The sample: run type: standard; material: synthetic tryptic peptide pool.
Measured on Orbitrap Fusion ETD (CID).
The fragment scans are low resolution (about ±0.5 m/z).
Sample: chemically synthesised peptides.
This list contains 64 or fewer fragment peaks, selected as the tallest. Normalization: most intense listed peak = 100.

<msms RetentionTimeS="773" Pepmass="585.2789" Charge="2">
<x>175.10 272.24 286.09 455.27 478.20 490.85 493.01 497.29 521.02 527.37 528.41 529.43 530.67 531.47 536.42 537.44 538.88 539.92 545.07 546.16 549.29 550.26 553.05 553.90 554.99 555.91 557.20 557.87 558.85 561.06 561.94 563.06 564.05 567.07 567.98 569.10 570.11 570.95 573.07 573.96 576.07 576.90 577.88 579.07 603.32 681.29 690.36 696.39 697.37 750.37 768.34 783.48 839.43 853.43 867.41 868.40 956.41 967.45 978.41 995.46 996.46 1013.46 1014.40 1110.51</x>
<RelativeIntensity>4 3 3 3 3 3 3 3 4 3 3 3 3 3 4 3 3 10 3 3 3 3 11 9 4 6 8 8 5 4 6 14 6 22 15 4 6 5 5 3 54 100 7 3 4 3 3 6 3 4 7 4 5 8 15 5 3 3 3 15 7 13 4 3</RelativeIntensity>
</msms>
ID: RC(+57.02)YSGGSVQR
Posterior probability: 99%
Competing matches: none close
Mods: carbamidomethylation on C2
Calculated mass: 1168.5407 Da
Precursor error: +2.1 ppm
Matched intensity: 35%
Backbone bonds with an ion: 8 of 9
Annotated peaks:
175.10 y1
603.32 y6
690.36 y7
853.43 y8
1013.46 y9
567.07 b4
681.29 b6
768.34 b7
867.41 b8
995.46 b9
549.29 b4-H2O
750.37 b7-H2O
978.41 b9-NH3
839.43 a8
967.45 a9
576.07 precursor-H2O(2+)
868.40 b8+i
1014.40 y9+i